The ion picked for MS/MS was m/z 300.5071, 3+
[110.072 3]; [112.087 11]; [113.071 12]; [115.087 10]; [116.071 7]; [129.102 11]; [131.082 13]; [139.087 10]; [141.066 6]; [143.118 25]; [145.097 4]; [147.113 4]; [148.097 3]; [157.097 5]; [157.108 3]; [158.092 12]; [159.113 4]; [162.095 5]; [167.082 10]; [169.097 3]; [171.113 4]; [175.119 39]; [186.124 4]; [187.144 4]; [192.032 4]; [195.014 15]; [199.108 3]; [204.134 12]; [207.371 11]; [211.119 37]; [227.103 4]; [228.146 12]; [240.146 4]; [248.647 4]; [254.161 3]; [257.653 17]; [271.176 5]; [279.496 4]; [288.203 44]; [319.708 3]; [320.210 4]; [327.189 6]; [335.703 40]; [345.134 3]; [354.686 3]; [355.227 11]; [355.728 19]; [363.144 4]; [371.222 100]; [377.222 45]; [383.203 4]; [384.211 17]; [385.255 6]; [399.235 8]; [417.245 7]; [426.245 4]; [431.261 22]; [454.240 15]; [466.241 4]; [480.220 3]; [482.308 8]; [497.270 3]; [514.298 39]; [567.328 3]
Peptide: TQRPLER
Reliability: 0.75
Could also be: TQRPELR - 0.20
The peaks leave doubt about the order of one residue pair.
Neutral mass: 898.499 Da
Labelled peaks (top candidate): 112.09 immonium R-17 | 157.11 y1-18 | 158.09 y1-17 | 175.12 y1 | 248.65 y4-18^2+ | 257.65 y4^2+ | 327.19 y5-17^2+ | 335.70 y5^2+ | 354.69 b6-17^2+ | 399.24 y3-18 | 417.25 y3 | 466.24 b4-17 | 497.27 y4-17 | 514.30 y4

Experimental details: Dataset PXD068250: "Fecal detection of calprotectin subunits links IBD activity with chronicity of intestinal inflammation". The sample derives from Homo sapiens. Proteins were cut into peptides with trypsin. Acquired on Orbitrap Eclipse with HCD.